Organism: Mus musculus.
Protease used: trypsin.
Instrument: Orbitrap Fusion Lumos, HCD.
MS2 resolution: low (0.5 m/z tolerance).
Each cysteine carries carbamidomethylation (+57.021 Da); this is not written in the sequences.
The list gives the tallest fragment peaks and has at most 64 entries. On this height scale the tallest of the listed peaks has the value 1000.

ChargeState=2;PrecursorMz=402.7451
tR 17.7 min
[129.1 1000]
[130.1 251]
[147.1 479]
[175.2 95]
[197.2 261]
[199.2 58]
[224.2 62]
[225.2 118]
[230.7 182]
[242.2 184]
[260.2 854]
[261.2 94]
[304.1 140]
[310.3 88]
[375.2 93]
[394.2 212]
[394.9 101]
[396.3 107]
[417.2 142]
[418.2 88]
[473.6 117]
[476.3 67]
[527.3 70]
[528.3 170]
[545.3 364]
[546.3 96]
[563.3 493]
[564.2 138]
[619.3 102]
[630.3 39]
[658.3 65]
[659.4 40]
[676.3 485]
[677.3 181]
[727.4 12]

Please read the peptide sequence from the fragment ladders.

The precursor has m/z 402.7451 and charge 2+, which gives a neutral mass of 803.476 Da.

y series, read from the C-terminus, beginning at water plus a proton (19.018):
y1 147.1: +128.1 = K/Q
y2 260.2: +113.1 = L/I
y3 375.2: +115.0 = D
y4 476.3: +101.1 = T
y5 563.3: +87.0 = S
y6 676.3: +113.0 = L/I
Interval from the last y ion to the full peptide (MH+): 128.2 = K/Q

The b series goes from the N-terminus, and its starting value is a proton (1.007):
b2 242.2: +241.2 = a gap that could be K/Q + L/I
b ion 545.3: +303.1 = a gap that could be F + R, or M(+15.99) + R
Final b -> MH+ less water: 241.2 = a gap that could be K/Q + L/I

The match is the peptide KLSTDLK. Its calculated mass is 803.475 Da. These steps cannot tell L from I or K from Q.

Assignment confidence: near certain, 99%
Fragment ions: 129.1 is y1-H2O, 260.2 is y2, 563.3 is y5, 676.3 is y6, 147.1 is y1, 545.3 is b5, 242.2 is b2, 677.3 is y6 iso1, 528.3 is b5-NH3, 564.2 is y5 iso1, 225.2 is b2-NH3, 375.2 is y3, 527.3 is b5-H2O, 476.3 is y4, 224.2 is b2-H2O, 630.3 is a6